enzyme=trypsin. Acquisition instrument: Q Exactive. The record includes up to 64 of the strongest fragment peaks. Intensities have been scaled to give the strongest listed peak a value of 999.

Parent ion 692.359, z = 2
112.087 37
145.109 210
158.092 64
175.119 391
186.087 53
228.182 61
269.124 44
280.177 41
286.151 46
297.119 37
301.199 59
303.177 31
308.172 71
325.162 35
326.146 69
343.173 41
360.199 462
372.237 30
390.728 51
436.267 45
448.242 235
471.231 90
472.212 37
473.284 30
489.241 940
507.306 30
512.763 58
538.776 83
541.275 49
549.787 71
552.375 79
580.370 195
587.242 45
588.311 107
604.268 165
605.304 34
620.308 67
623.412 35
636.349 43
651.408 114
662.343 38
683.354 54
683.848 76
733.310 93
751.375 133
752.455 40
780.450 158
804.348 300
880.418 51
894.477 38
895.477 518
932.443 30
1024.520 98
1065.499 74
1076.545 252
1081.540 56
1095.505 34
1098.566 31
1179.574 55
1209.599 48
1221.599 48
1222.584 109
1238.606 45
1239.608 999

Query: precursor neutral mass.
Mass (neutral) 1382.703 Da, computed as (m/z − 1.00728) × 2.

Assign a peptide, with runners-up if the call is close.
(itraq4)-YK(itraq4)AEDEGQR [99%]

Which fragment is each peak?
imm. R-NH3 at 112.087 | intact tag at 145.109 | y_1-NH3 at 158.092 | y_1 at 175.119 | int GQ at 186.087 | a_1 at 280.177 | y_2-NH3 at 286.151 | y_2 at 303.177 | b_1 at 308.172 | y_3-NH3 at 343.173 | y_3 at 360.199 | b_4++ at 390.728 | b_5++ at 448.242 | y_4-H2O at 471.231 | y_4-NH3 at 472.212 | int K(itraq4)AE at 473.284 | y_4 at 489.241 | b_6++ at 512.763 | y_8++ at 538.776 | b_7++ at 541.275 | a_2 at 552.375 | b_2 at 580.370 | y_5-NH3 at 587.242 | int K(itraq4)AED at 588.311 | y_5 at 604.268 | b_8++ at 605.304 | a_3 at 623.412 | b_3 at 651.408 | precursor-H2O++ at 683.354 | precursor-NH3++ at 683.848 | y_6 at 733.310 | a_4 at 752.455 | b_4 at 780.450 | y_7 at 804.348 | b_5 at 895.477 | b_6 at 1024.520 | y_8 at 1076.545 | b_7 at 1081.540 | b_8 at 1209.599

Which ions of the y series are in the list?
y1, y2, y3, y4, y5, y6, y7 and y8.

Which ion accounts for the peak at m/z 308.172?
m/z 308.172 is identified as b_1, representing the first residue (Y), charge 1+.

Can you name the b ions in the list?
b1, b2, b3, b4, b5, b6, b7 and b8.

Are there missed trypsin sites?
1 (after K2).